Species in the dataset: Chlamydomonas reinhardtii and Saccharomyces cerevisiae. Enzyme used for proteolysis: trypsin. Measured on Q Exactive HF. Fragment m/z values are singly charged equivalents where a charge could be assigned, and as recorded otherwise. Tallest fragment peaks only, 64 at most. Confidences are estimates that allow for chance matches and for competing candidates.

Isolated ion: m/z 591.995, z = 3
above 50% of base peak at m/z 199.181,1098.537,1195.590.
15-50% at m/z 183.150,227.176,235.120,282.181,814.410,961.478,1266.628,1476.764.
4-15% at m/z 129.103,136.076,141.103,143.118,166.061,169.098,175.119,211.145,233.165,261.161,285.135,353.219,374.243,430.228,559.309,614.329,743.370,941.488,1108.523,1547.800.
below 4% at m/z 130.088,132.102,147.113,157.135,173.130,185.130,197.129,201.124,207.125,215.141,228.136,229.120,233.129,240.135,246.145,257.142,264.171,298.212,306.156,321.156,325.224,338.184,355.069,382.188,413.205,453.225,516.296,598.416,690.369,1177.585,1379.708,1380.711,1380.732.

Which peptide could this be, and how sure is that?
LLAPIAPHFAEYIYR - 0.99

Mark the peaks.
1195.590 (y9); 1098.537 (y8); 199.181 (a2); 961.478 (y7); 227.176 (b2); 1266.628 (y10); 814.410 (y6); 1476.764 (y12); 282.181 (int LAP); 183.150 (int PI-CO); 235.120 (int PH); 211.145 (int PI); 136.076 (imm(Y)); 169.098 (int AP); 743.370 (y5); 614.329 (y4); 175.119 (y1); 1547.800 (y13); 353.219 (int APIA); 141.103 (int AP-CO); 285.135 (int HF); 298.212 (b3); 257.142 (int HF-CO); 1177.585 (y9-H2O); 1380.711 (y11 M+1); 516.296 (int PIAPH); 207.125 (int PH-CO); 306.156 (int APH); 382.188 (int PHF); 185.130 (int LA); 157.135 (int LA-CO); 1379.708 (y11); 321.156 (y2-NH3); 338.184 (y2); 453.225 (int APHF)

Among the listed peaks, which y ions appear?
y1, y2, y4, y5, y6, y7, y8, y9, y10, y11, y12 and y13.

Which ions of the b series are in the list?
b2 and b3.